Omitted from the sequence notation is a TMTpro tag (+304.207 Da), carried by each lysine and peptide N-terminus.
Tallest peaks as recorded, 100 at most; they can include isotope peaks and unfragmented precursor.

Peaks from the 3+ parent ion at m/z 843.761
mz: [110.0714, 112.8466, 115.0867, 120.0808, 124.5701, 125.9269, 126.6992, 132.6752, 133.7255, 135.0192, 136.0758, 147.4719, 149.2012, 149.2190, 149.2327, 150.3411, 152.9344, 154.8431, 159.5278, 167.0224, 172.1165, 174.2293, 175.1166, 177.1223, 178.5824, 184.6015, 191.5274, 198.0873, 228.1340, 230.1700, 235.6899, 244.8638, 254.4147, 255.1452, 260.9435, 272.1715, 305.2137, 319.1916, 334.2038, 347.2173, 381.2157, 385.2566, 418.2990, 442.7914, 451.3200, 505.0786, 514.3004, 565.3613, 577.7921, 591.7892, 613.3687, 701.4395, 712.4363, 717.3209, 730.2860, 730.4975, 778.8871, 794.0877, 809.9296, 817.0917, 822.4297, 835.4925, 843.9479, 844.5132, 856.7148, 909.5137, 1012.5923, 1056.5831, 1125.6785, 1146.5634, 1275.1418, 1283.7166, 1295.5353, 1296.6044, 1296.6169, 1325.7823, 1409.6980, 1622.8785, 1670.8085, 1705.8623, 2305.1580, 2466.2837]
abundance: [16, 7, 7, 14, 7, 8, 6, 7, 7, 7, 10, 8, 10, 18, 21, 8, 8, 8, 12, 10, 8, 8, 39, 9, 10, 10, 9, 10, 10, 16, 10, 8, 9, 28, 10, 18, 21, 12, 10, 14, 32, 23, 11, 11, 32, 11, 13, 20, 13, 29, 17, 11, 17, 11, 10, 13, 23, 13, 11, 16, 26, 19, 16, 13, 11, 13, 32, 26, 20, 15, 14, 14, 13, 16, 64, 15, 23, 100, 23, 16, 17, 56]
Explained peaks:
120.0808,immonium F
136.0758,immonium Y
175.1166,y1
255.1452,y2-NH3
272.1715,y2
305.2137,whole tag
381.2157,b4(2+)
385.2566,y3
514.3004,y4
591.7892,b7(2+)
613.3687,y5
712.4363,y6
778.8871,b10(2+)
822.4297,precursor-CH4SO(3+)
909.5137,y8-CH4SO
1056.5831,y9-CH4SO
1283.7166,y11-CH4SO
1296.6169,b8
1409.6980,b9
1670.8085,b11
Proposed sequence: ARNDEYENLFNM[+15.9949]VVEIPR, secure
PTMs: oxidation on M12
Molecular formula: C104[13C]7H174N28[15N]2O35S
Calculated monoisotopic mass: 2528.2654 Da
Explained intensity: 35%
Bonds covered: 12 of 17
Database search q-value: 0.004
Taxon: Mus musculus
Neutral mass: 2528.261 Da

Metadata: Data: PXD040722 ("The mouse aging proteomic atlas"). The biological source of the sample is Mus musculus. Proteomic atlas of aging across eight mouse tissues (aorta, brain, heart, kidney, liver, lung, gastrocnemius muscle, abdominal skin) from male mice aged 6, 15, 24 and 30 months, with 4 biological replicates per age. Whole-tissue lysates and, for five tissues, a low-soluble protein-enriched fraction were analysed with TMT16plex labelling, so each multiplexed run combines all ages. Conditions of this sample: strain: C57BL/6J; genotype: wild type; mixed in run: ages 6, 15, 24 and 30 months. The protease here was trypsin. Source instrument: Orbitrap Fusion Lumos.